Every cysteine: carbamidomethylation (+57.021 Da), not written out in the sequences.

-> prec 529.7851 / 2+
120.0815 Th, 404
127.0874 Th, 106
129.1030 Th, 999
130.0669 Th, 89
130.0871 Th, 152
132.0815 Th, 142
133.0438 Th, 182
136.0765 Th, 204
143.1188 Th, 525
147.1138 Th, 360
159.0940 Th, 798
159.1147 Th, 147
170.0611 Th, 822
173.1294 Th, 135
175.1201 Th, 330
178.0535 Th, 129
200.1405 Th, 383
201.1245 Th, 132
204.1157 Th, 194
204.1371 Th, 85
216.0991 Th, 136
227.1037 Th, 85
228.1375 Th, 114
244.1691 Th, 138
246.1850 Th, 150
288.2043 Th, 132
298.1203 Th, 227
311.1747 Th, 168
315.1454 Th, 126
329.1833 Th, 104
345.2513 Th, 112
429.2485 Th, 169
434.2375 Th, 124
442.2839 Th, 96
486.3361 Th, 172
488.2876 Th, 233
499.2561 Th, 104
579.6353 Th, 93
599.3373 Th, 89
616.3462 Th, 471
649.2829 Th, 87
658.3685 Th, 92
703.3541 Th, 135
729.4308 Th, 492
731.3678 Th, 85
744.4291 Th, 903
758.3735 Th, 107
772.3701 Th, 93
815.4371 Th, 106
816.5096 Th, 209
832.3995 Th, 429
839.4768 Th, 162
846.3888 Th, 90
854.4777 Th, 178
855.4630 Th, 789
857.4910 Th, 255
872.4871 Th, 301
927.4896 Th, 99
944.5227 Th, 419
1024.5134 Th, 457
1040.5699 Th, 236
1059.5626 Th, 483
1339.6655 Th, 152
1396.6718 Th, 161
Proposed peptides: {"WQGNDIVVK": "firm"}
Modifications: none
Elemental formula: C48H75N13O14
Precursor mass error: +0.0 ppm
Intensity explained: 32%
Bonds covered: 5 of 8
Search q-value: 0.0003
From protein: Scaffold protein ILK (ILK, Q13418)
Position in protein: 212-220
Organism: Homo sapiens
Order not fixed by the main ion series: G3-I6
Marked peaks:
- 129.1030: y1-H2O
- 130.0871: y1-NH3
- 147.1138: y1
- 159.0940: W immonium
- 246.1850: y2
- 298.1203: b2-NH3
- 315.1454: b2
- 345.2513: y3
- 744.4291: y7
- 854.4777: y8-H2O
- 855.4630: y8-NH3
- 872.4871: y8

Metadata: The sample was sourced from Homo sapiens. Cleavage enzyme: trypsin. Run on Orbitrap Exploris 480. Multiply charged fragments may be listed at their singly charged m/z, since the data were charge-deconvoluted.